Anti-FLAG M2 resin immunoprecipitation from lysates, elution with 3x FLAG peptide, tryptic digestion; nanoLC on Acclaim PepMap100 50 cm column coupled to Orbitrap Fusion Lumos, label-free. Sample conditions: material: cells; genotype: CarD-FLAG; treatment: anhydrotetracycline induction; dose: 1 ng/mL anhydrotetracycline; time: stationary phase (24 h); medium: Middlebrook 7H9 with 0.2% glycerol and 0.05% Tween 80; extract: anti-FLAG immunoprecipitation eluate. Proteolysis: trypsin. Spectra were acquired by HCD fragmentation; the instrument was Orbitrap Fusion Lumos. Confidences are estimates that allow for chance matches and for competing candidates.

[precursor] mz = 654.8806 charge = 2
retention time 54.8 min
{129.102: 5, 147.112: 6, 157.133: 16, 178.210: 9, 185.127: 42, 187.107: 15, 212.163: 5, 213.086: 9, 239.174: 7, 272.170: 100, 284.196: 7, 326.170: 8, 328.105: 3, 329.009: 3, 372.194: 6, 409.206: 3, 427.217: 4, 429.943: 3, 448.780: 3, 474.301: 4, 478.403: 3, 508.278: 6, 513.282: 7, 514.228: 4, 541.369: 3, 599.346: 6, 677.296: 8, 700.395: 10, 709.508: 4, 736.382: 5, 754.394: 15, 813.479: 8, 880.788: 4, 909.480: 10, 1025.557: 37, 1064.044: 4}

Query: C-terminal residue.
Arginine [R].

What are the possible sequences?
{"ALVPDLTVIDPR": 0.99}

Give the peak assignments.
157.133 (a2); 185.127 (b2); 213.086 (int. PD); 272.170 (y2); 284.196 (b3); 326.170 (int. PDL); 427.217 (int. PDLT); 513.282 (y9^2); 599.346 (y5); 700.395 (y6); 813.479 (y7); 1025.557 (y9)

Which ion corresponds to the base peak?
At m/z 272.170: y2, corresponding to the last 2 residues (PR), charge 1+.

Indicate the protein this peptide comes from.
1,3-propanediol dehydrogenase (MSMEG_6239, A0R5M0), residues 183 to 194 (other genes whose proteins hold it: 1).

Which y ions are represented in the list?
y2, y5, y6, y7 and y9.

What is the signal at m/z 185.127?
The signal at m/z 185.127 is annotated b2: the first 2 residues (AL), charge 1+.